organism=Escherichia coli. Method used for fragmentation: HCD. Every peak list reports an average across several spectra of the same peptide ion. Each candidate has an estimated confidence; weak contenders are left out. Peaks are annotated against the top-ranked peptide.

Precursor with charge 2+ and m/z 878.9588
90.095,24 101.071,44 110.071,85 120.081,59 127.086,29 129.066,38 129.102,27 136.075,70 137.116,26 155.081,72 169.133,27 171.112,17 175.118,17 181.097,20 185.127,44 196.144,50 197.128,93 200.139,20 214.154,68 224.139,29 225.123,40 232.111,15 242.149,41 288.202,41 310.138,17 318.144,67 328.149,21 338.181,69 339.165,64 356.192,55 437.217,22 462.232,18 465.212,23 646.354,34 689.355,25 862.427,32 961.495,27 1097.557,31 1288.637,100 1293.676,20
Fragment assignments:
185.127  y1 +R(+10)
462.232  y3 +YN
646.354  y5 +AI
862.427  y7 +SE
961.495  y8 +V
1288.637  y11 +PTE
242.149  b2 +QI
356.192  b3 +N
224.139  b2-H2O
225.123  b2-NH3
338.181  b3-H2O
339.165  b3-NH3
101.071  a1
214.154  a2
310.138  PTE-H2O internal
328.149  PTE internal
136.075  immonium Y
Ranked matches:
#1 QINLPTEVSEAIYNR(+10) [confident, 99%]
Chemical formula: C70[13C]6H123N17[15N]4O26
Calculated monoisotopic mass: 1755.9031 Da
Explained intensity: 48%
Cleavages seen: 8 of 14
From protein: Modulator of FtsH protease HflC (hflC, P0ABC3)